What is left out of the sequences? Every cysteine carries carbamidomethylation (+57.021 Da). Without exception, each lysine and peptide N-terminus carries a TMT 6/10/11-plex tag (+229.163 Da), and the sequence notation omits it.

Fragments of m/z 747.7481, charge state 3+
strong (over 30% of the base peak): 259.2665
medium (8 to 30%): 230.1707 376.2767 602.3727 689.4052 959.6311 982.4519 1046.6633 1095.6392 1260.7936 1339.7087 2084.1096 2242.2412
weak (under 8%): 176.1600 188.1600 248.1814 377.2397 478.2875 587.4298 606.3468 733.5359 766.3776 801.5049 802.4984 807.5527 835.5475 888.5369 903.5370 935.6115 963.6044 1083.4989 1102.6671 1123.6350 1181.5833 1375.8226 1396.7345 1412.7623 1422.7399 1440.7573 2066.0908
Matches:
1. KFTQCTNTISPEK 85%
2. something unlisted 15%
Mods: only the fixed ones
Molecular formula: C90[13C]12H168N21[15N]3O29S
Cleavages seen: 8 of 12
Precursor neutral mass: 2240.222 Da
Order taken from the database: F2-T3, T6-N7, T8-I9, P11-E12
Peak labels:
230.1707,tag ion
376.2767,y1
587.4298,b1
602.3727,y3
689.4052,y4
807.5527,a3
835.5475,b3
903.5370,y6
935.6115,a4
963.6044,b4
1095.6392,a5
1123.6350,b5
1422.7399,b8-17

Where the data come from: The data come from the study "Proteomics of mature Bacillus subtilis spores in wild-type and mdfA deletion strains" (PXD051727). Sample organism: Bacillus subtilis PY79. Recorded for this sample: strain: PY79; material: mature spores; extract: high pH reversed-phase peptide fraction; fraction: 5. Digestion of the proteins employed trypsin. MS instrument: Orbitrap Fusion.